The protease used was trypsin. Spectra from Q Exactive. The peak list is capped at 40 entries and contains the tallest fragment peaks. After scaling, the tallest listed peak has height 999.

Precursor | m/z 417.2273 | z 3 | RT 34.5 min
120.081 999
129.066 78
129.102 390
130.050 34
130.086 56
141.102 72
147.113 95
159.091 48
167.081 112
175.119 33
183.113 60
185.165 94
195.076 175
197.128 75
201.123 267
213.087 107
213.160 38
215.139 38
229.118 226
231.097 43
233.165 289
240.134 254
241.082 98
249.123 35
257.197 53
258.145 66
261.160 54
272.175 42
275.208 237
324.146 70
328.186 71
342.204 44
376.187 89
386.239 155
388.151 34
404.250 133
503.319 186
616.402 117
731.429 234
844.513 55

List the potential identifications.
EEFLDLVEKK
Confidence: 0.99

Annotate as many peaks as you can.
120.081: Imm-F, 129.102: y1-H2O, 130.086: y1-NH3, 147.113: y1, 185.165: int LV-CO, 201.123: int LD-CO, 213.160: int LV, 229.118: int LD, 231.097: a2, 233.165: int FL-CO, 240.134: int EK-H2O, 241.082: b2-H2O, 257.197: y2-H2O, 258.145: int EK, 261.160: int FL, 275.208: y2, 328.186: int DLV, 342.204: int LDL, 376.187: int FLD, 386.239: y3-H2O, 388.151: b3-H2O, 404.250: y3, 503.319: y4, 616.402: y5, 731.429: y6, 844.513: y7

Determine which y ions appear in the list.
y1, y2, y3, y4, y5, y6 and y7.

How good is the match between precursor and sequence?
By calculation the m/z is 417.2273, which means an error of -0.1 ppm.

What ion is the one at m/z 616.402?
The peak at m/z 616.402 is assigned to y5, which represents the last 5 residues (LVEKK), charge 1+.